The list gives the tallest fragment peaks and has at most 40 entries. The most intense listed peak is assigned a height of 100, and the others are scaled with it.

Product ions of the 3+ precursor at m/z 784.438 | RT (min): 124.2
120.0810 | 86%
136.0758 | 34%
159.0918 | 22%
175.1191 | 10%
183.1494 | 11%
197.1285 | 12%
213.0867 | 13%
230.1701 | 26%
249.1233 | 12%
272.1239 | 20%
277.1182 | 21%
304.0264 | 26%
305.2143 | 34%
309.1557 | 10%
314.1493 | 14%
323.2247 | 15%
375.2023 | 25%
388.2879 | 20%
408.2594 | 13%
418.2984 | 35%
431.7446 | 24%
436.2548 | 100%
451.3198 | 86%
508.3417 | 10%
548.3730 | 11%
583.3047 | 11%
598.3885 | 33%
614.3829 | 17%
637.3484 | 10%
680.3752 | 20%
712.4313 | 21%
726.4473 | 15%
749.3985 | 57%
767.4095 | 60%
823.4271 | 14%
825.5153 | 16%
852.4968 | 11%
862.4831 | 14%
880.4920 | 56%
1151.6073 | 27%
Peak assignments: 120.0810 = imm F | 249.1233 = internal FE-28 | 272.1239 = internal VGD | 277.1182 = internal FE | 305.2143 = intact tag | 375.2023 = internal LNF | 408.2594 = a1 | 436.2548 = b1 | 451.3198 = y1 | 598.3885 = y2 | 680.3752 = b3 | 712.4313 = y3 | 749.3985 = b4-18 | 767.4095 = b4 | 825.5153 = y4 | 852.4968 = a5 | 862.4831 = b5-18 | 880.4920 = b5 | 1151.6073 = b8
Call: [TMTpro]-MPFSLVGDVFELNFK[TMTpro]
Chance of being right: 99%
Close rivals: none in contention
Calculated mass: 2350.2892 Da
Matched intensity: 67%
Backbone bonds with an ion: 9 of 14
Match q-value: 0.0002

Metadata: Organism of origin: Rattus norvegicus. Conditions of this sample: strain: Wistar (RjHan:WI), male; material: liver; fraction: 1. Digestion: trypsin. Acquisition details: instrument Q Exactive HF, fragmentation HCD.